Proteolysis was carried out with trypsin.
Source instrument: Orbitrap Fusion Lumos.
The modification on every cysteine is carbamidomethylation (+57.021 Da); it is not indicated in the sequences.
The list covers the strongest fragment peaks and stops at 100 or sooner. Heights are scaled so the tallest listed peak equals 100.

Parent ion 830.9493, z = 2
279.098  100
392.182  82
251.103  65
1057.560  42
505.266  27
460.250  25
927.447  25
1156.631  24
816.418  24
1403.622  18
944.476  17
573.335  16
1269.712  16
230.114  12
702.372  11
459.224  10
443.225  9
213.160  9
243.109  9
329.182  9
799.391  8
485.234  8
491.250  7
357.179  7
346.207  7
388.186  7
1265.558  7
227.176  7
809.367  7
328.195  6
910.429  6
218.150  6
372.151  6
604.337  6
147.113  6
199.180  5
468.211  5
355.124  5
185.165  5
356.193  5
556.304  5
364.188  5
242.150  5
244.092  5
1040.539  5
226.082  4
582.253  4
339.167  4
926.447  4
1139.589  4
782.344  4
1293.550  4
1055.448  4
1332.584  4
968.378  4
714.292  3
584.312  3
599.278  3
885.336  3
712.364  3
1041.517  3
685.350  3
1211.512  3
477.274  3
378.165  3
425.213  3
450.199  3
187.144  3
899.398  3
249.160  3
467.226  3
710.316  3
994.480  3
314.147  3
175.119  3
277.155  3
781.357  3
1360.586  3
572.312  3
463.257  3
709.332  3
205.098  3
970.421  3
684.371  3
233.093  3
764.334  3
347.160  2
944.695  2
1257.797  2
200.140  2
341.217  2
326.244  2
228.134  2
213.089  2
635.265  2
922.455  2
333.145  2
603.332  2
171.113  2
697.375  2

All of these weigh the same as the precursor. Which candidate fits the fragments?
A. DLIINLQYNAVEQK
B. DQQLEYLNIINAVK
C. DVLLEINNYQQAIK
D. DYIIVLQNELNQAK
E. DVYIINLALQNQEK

(D)

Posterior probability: 99%
Annotated peaks: 279.098 is b2+; 392.182 is b3+; 251.103 is a2+; 1057.560 is y9+; 505.266 is b4+; 460.250 is y4+; 927.447 is y8-NH3+; 1156.631 is y10+; 816.418 is y7+; 944.476 is y8+; 573.335 is y5+; 1269.712 is y11+; 702.372 is y6+; 443.225 is y4-NH3+; 213.160 is int. IV; 243.109 is int. QN; 329.182 is y3-NH3+; 799.391 is y7-NH3+; 485.234 is int. LQNE; 357.179 is int. NEL; 346.207 is y3+; 227.176 is int. II; 328.195 is y3-H2O+; 218.150 is y2+; 372.151 is int. QNE; 604.337 is b5+; 147.113 is y1+; 199.180 is int. II-CO; 185.165 is int. IV-CO; 356.193 is int. LQN; 556.304 is y5-NH3+; 364.188 is a3+; 242.150 is int. LQ; 244.092 is int. NE; 1040.539 is y9-NH3+; 226.082 is int. NE-H2O; 339.167 is int. NEL-H2O; 685.350 is y6-NH3+; 249.160 is int. YI-CO; 314.147 is int. NQA; 277.155 is int. YI; 684.371 is y6-H2O+; 200.140 is y2-H2O+; 341.217 is int. VLQ; 326.244 is int. IIV; 228.134 is int. LN